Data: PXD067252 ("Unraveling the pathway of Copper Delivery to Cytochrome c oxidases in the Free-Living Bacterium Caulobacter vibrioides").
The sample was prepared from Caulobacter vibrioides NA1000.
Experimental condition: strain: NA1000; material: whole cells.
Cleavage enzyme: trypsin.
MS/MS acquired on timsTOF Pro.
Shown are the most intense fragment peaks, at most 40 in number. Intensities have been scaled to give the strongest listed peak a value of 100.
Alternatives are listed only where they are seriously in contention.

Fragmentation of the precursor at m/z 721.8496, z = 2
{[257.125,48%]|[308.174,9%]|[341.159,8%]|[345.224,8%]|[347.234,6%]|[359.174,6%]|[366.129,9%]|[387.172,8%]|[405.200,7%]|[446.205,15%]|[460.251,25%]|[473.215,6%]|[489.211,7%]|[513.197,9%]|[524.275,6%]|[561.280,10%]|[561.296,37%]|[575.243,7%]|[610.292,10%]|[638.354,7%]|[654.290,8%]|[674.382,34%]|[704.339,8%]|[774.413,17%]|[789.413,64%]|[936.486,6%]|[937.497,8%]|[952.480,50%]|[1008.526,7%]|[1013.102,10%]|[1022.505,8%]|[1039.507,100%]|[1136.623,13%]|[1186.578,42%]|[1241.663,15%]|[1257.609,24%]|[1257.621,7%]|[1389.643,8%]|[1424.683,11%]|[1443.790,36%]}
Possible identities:
- GQAFSYDLTDIGR	almost certain, 99%
Calculated monoisotopic mass: 1441.6838 Da
Precursor mass error: +0.6 ppm
Explained intensity: 65%
From protein: Tetratricopeptide repeat family protein (CCNA_03228, A0A0H3CBU7)
Protein positions: 553-565
Precursor neutral mass: 1441.685 Da
Residues whose order the peaks leave open: G1-Q2, I11-R13
Peak annotations: b3 257.125, y3 345.224, internal SYD 366.129, b4-NH3 387.172, y4 460.251, b5-H2O 473.215, internal FSYD 513.197, y5 561.296, b6 654.290, y6 674.382, y7 789.413, y8 952.480, y9 1039.507, y10 1186.578, y11 1257.609